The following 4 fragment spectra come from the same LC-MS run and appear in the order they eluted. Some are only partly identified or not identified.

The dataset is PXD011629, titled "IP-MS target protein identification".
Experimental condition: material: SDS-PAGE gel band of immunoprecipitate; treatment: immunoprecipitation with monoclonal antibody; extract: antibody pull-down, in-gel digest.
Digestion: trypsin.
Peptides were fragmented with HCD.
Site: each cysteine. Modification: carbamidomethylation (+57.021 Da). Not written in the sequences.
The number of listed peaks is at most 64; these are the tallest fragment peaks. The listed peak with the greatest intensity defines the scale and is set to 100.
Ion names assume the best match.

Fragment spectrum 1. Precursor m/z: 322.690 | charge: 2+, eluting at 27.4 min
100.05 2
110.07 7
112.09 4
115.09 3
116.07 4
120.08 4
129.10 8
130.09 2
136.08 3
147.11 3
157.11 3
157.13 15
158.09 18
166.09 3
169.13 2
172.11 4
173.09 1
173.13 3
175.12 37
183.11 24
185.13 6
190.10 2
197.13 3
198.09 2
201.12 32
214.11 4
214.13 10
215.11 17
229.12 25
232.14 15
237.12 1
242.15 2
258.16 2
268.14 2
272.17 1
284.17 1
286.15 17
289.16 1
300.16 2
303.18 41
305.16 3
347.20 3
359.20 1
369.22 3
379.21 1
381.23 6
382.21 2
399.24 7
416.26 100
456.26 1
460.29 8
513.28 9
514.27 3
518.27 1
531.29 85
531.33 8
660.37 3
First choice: none found

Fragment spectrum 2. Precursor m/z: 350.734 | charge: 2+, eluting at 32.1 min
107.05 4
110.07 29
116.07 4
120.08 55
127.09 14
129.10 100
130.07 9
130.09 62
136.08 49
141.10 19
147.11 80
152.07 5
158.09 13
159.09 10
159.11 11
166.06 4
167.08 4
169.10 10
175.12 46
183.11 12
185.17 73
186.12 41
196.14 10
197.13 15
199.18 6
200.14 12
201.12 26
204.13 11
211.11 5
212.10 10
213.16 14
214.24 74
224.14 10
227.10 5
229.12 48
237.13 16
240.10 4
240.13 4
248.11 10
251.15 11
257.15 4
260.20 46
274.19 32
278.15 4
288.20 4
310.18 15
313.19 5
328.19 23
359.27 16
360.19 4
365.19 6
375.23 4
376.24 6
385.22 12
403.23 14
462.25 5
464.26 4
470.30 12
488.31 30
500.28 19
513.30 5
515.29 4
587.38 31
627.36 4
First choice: unassigned

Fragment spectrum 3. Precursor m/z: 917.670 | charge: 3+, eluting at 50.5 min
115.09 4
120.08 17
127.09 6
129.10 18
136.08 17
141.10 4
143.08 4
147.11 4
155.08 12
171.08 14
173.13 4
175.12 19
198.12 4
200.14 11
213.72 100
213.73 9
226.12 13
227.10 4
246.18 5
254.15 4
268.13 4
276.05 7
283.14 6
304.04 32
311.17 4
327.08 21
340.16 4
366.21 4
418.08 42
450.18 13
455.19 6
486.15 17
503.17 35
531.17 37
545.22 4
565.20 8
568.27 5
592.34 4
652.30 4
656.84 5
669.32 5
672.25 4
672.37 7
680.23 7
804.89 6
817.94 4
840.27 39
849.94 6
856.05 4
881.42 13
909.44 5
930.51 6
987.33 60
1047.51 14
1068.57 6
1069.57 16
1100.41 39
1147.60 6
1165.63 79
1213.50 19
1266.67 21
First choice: unidentified

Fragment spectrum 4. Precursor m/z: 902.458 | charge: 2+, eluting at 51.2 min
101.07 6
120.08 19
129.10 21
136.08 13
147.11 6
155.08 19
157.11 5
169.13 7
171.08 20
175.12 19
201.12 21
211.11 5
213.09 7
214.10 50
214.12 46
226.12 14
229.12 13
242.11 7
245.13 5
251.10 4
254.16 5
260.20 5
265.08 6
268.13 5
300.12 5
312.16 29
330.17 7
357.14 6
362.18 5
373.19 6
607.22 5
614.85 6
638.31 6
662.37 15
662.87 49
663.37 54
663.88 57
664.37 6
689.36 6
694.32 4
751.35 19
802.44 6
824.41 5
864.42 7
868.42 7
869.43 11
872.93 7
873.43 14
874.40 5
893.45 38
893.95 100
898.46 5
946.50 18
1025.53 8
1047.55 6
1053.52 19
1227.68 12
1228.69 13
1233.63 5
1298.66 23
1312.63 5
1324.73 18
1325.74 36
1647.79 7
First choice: no reliable match